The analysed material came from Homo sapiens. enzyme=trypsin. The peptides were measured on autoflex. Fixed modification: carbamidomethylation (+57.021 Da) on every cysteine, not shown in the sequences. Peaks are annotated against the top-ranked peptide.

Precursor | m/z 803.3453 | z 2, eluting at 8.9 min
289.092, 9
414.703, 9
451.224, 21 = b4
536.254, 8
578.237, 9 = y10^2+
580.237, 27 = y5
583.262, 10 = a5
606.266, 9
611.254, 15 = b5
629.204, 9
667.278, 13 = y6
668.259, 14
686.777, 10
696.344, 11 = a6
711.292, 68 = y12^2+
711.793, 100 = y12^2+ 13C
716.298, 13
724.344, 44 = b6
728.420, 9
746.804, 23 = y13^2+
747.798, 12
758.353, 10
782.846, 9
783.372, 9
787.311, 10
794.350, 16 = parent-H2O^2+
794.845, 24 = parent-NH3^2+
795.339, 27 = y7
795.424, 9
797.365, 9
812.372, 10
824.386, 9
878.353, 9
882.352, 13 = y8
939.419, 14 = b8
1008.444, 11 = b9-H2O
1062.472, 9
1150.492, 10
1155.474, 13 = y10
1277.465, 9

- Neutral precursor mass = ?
  Neutral mass: 1604.676 Da; formula: (m/z − 1.00728) × 2.

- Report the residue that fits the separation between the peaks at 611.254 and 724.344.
  Spacing 113.090 -> leucine or isoleucine (L/I), residue mass 113.084.

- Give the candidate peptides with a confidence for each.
  LAHECLSQSCDSAK
Chance of being right: 0.99
Competing matches: -

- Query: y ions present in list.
  y5, y6, y7, y8, y10, y12 and y13.